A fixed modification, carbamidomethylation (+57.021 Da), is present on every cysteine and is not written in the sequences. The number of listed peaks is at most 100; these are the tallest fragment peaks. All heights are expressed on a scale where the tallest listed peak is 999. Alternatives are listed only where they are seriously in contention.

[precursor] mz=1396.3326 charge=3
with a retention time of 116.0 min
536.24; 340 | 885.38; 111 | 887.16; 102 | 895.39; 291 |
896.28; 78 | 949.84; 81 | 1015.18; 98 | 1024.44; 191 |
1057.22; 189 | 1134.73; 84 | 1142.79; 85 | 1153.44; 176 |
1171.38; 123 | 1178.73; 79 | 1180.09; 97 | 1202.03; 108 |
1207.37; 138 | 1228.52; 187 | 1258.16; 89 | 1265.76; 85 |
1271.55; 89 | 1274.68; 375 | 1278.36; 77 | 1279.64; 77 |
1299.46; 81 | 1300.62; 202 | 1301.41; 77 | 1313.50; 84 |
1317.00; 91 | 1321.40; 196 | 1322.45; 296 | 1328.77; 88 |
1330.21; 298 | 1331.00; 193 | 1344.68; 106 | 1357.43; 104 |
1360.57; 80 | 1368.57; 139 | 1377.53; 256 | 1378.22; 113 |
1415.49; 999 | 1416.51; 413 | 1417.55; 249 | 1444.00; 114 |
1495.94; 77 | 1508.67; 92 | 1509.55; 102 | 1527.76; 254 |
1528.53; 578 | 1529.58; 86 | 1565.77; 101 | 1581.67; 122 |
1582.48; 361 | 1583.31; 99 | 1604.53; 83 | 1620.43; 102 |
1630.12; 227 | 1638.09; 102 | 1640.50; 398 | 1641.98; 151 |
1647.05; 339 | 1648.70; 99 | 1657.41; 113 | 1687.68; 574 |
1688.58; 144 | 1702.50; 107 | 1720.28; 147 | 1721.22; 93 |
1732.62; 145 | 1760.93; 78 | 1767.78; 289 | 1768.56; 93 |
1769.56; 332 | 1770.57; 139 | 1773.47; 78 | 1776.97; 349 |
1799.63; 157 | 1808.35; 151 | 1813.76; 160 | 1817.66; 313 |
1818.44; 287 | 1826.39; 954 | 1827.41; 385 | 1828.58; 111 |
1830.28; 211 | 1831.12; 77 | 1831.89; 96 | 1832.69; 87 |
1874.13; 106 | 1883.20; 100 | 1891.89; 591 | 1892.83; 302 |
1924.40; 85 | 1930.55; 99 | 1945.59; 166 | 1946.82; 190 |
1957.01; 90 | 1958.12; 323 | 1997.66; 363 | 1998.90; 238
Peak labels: 1415.49 is y11, 1826.39 is b33²⁺, 1891.89 is b34²⁺, 1528.53 is y12, 1416.51 is y11 isotope, 1640.50 is b15, 1997.66 is b18 or b36-H2O²⁺, 1582.48 is b29²⁺, 1776.97 is b32²⁺, 536.24 is y4, 1647.05 is b30²⁺, 1769.56 is b16, 895.39 is y7, 1767.78 is b32-H2O²⁺, 1527.76 is b14 or y27-H2O²⁺, 1300.62 is y10, 1024.44 is y8, 1057.22 is b19²⁺, 1228.52 is b11, 1153.44 is y9, 1945.59 is y17, 1813.76 is y16-NH3, 1720.28 is b31²⁺, 1770.57 is b16 isotope, 1207.37 is b22²⁺, 1444.00 is b27²⁺, 885.38 is b16²⁺, 1509.55 is b14-H2O, 1508.67 is b28-H2O²⁺, 1529.58 is y12 isotope, 949.84 is b17²⁺, 1178.73 is b21²⁺, 896.28 is y7 isotope, 1773.47 is y15, 1279.64 is b24²⁺
Peptide matches: {"MLGQTPTKEELDAIIEEVDEDGSGTIDFEEFLVMMVR": 0.99}
Mods: none | Calculated monoisotopic mass: 4185.9684 Da | Precursor mass error: +1.8 ppm | Matched intensity: 49% | Order taken from the database: M1-L11, D12-I15, V18-D19, S23-G24, M35-R37

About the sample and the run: The protease used was trypsin. Fragmented by CID. Low-resolution MS/MS; allow 0.5 m/z on fragment masses.